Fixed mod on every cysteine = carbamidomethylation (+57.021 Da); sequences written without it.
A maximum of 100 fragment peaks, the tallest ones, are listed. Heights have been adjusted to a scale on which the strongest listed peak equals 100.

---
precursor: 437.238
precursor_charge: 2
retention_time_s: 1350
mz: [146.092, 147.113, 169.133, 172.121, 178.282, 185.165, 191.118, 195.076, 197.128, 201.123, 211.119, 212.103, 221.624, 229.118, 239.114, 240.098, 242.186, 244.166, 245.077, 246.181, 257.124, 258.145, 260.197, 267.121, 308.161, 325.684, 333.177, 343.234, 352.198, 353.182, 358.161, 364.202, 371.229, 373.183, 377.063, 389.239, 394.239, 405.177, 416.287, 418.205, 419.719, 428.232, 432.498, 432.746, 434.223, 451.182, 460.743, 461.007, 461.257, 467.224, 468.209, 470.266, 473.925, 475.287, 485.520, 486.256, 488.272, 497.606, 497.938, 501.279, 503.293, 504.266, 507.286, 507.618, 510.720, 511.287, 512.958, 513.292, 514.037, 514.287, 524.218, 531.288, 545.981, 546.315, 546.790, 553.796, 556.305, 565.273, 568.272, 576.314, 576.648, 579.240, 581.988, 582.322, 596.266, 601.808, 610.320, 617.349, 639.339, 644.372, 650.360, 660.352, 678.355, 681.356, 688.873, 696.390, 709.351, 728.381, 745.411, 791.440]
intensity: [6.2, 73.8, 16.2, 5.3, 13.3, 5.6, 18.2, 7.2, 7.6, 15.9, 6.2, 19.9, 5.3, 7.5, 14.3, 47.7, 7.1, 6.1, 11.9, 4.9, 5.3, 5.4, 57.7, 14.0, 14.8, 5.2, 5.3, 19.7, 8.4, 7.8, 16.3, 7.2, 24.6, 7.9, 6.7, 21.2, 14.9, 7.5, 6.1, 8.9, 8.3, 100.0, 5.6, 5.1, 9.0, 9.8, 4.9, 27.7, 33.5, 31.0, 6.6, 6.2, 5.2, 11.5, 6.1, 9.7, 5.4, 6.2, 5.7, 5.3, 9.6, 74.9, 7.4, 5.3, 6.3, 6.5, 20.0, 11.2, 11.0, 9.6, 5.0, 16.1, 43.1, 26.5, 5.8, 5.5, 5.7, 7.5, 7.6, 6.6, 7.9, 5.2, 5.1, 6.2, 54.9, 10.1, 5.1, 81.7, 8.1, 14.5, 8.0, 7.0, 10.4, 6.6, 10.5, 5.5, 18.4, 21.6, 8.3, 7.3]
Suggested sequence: QQLDELK
Est. probability: 99%
Could also be: n/a
Molecular formula: C37H64N10O14 | Share of listed intensity explained: 50% | Backbone bonds with an ion: 6 of 6 | Protein match: Protein fantom (RPGRIP1L, Q68CZ1) | Species: Homo sapiens | Order not fixed by the main ion series: none
What each peak is: 147.11: y1, 201.12: LD-CO internal, 229.12: LD internal, 239.11: b2-H2O, 240.10: b2-NH3, 242.19: y2-H2O, 245.08: DE internal, 257.12: b2, 260.20: y2, 352.20: b3-H2O, 353.18: b3-NH3, 358.16: LDE internal, 364.20: y6-H2O^2, 371.23: y3-H2O, 389.24: y3, 428.23: prec-H2O^2, 467.22: b4-H2O, 468.21: b4-NH3, 486.26: y4-H2O, 504.27: y4, 596.27: b5-H2O, 617.35: y5, 709.35: b6-H2O, 728.38: y6-NH3, 745.41: y6

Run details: The study covers Homo sapiens and Mus musculus. Experimental condition: genotype: JMJD5 wild type. The protease here was trypsin. Mass spectrometer: Orbitrap Fusion Lumos. Fragmentation method: HCD.